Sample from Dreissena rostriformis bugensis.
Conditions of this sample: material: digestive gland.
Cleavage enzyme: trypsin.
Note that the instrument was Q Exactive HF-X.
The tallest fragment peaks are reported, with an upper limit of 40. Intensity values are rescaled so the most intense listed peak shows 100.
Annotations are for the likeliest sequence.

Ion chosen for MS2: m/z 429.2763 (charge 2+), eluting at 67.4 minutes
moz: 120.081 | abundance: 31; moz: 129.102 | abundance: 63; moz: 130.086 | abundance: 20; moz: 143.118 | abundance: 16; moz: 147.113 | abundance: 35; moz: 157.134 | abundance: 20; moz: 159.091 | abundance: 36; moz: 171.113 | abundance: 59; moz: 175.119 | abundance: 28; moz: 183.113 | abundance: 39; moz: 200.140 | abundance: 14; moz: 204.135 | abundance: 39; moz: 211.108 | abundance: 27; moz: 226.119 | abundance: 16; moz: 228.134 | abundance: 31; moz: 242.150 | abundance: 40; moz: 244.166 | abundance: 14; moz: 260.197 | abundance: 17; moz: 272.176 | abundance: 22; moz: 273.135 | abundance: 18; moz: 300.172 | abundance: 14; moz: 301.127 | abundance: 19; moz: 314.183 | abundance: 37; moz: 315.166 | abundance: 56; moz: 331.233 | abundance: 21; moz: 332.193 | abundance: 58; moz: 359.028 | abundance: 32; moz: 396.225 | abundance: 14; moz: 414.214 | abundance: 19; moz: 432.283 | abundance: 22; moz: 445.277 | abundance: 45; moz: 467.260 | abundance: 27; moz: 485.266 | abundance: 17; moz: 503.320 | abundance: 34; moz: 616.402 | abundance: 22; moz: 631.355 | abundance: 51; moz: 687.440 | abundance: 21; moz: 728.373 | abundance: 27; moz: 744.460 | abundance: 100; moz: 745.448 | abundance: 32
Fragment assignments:
mz,ion
147.113,y1 +K
260.197,y2 +L
331.233,y3 +A
432.283,y4 +T
503.320,y5 +A
616.402,y6 +L
687.440,y7 +A
744.460,y8 +G
171.113,b2 +IG
242.150,b3 +A
129.102,y1-H2O
130.086,y1-NH3
143.118,a2
ID: IGALATALK
Est. probability: 0.99
Other candidates: none
Calculated mass: 856.5382 Da; Matched intensity: 38%; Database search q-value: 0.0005; Measured neutral mass: 856.538 Da